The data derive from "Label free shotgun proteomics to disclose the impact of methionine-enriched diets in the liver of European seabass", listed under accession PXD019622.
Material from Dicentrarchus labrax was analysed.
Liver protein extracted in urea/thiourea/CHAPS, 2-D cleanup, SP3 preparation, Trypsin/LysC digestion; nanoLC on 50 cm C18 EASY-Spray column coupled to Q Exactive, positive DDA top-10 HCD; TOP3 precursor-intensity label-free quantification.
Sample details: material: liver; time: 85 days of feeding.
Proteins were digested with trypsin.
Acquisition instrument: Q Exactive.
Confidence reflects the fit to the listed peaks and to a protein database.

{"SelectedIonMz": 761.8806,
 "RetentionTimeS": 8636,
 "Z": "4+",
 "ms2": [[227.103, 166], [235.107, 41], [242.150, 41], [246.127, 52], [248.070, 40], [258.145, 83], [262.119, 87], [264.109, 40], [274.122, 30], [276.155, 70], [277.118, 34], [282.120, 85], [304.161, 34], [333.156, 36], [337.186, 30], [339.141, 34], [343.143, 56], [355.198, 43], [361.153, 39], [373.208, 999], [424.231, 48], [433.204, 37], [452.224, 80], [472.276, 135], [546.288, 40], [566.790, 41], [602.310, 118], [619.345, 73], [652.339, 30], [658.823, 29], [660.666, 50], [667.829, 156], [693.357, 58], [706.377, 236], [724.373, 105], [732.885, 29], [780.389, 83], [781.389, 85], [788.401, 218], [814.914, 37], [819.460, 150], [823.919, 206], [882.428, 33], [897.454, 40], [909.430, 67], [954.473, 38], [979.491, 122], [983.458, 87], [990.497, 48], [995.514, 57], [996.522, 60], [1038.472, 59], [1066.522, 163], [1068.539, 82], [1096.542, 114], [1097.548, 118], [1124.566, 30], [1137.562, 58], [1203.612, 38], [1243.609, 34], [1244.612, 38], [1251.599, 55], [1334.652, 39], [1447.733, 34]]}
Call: GHSGISLETLHAMIQAFNASC[Carbamidomethyl]LSFVPEK
Certainty: very strong, 99%
Chemical formula: C134H210N36O41S2
Bonds covered: 23 of 27
Protein match: Histidine ammonia-lyase (hal, A0A8C4IDN4)
Position in protein: 213-240
Species: Dicentrarchus labrax
Peak identities:
227.10: internal PE
235.11: internal SF
242.15: internal IQ
246.13: internal C[Carbamidomethyl]L-28
248.07: internal SC[Carbamidomethyl]
258.15: y2-18
262.12: internal FN
264.11: b3-18
274.12: internal C[Carbamidomethyl]L
276.16: y2
282.12: b3
333.16: internal AFN
339.14: b4
343.14: internal SC[Carbamidomethyl]L-18
355.20: y3-18
361.15: internal SC[Carbamidomethyl]L
373.21: y3
424.23: a5
452.22: b5
472.28: y4
566.79: b11^2
602.31: b12^2
619.35: y5
652.34: b7
658.82: b13-18^2
667.83: b13^2
706.38: y6
724.37: b14^2
781.39: b8
788.40: b15^2
814.91: b16-18^2
819.46: y7
823.92: b16^2
882.43: b9
897.45: b17^2
954.47: b18^2
979.49: y8
995.51: b10
996.52: b10 M+1
1066.52: y9
1137.56: y10
1203.61: b12
1244.61: y22-18^2
1251.60: y11
1334.65: b13
1447.73: b14